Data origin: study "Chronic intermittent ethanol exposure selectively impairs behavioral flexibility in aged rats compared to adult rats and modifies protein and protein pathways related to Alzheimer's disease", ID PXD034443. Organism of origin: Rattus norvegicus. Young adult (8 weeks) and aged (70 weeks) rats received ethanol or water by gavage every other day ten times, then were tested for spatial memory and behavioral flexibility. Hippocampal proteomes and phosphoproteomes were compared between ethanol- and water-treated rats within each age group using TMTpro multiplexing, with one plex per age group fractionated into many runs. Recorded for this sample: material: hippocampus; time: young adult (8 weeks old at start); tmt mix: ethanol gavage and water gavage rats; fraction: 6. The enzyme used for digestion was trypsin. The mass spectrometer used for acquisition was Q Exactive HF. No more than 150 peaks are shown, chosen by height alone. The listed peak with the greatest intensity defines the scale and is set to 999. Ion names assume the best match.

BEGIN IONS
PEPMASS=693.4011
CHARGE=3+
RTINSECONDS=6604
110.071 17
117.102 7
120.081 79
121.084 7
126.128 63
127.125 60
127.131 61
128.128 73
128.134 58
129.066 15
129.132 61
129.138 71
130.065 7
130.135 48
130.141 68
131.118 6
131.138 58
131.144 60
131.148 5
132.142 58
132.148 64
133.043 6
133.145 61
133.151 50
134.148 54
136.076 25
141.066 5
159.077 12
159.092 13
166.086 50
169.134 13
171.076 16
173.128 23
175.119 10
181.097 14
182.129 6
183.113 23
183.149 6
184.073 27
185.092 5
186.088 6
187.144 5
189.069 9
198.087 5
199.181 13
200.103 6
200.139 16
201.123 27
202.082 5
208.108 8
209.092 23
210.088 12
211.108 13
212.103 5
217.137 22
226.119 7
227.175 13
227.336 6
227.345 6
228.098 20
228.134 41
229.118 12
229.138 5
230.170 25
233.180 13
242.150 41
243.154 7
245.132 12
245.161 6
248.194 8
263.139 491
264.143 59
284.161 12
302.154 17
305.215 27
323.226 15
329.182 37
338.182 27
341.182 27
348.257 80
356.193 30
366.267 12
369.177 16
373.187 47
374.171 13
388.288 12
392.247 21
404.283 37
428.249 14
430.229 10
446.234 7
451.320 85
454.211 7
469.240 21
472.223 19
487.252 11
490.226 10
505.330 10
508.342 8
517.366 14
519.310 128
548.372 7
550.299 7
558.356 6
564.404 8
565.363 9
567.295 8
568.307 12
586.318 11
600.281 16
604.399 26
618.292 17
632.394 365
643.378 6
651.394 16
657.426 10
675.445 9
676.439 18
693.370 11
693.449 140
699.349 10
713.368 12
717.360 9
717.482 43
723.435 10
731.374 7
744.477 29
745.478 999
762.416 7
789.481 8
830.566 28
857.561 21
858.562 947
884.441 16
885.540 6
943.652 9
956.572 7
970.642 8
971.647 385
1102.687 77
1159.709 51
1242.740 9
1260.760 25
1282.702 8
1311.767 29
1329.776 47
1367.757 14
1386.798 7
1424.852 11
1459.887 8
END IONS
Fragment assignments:
y1: 166.086
y2: 263.139
b1: 404.283
b2: 519.310
b3: 632.394
b4: 745.478
b5: 858.562
b6: 971.647
b7: 1102.687
b8: 1159.709
b9: 1260.760
y3-H2O: 373.187
y3-NH3: 374.171
b9-H2O: 1242.740
b10-H2O: 1329.776
a3: 604.399
a4: 717.482
a5: 830.566
a6: 943.652
internal-GT-H2O: 141.066
internal-GT: 159.077
internal-SL-CO: 173.128
internal-SL-H2O: 183.113
internal-MG: 189.069
internal-LL-CO: 199.181
internal-QV-CO: 200.139
internal-SL: 201.123
internal-IM-CO: 217.137
internal-QP: 226.119
internal-LL: 227.175
internal-QV: 228.134
internal-DL: 229.118
internal-LQ: 242.150
internal-IM: 245.132
internal-IMG: 302.154
internal-SLQ: 329.182
internal-QVQ: 356.193
internal-SLQV: 428.249
internal-TSLQ: 430.229
imm. F: 120.081
intact tag: 305.215
tag reporter: 126.128
tag reporter: 127.125
tag reporter: 127.131
tag reporter: 128.128
tag reporter: 128.134
tag reporter: 129.132
tag reporter: 129.138
tag reporter: 130.135
tag reporter: 130.141
tag reporter: 131.138
tag reporter: 131.144
tag reporter: 131.148
tag reporter: 132.142
tag reporter: 132.148
tag reporter: 133.145
tag reporter: 133.151
tag reporter: 134.148
imm. F M+1: 121.084
internal-QV M+1: 229.138
internal-LQ M+1: 243.154
y2 M+1: 264.143
Best hit: [+304.2071]-VDLLIIMGTSLQVQPF, probability 99%
Modifications: a TMTpro tag on the N-terminus
Precursor error: -0.2 ppm
Share of listed intensity explained: 80%
Protein: NAD-dependent protein deacetylase sirtuin-2 (Sirt2, Q5RJQ4)
Protein positions: 217-232
Organism: Rattus norvegicus
Precursor neutral mass: 2077.181 Da
Specificity: one end was not made by the enzyme
Residues the ladder does not order: S10-Q14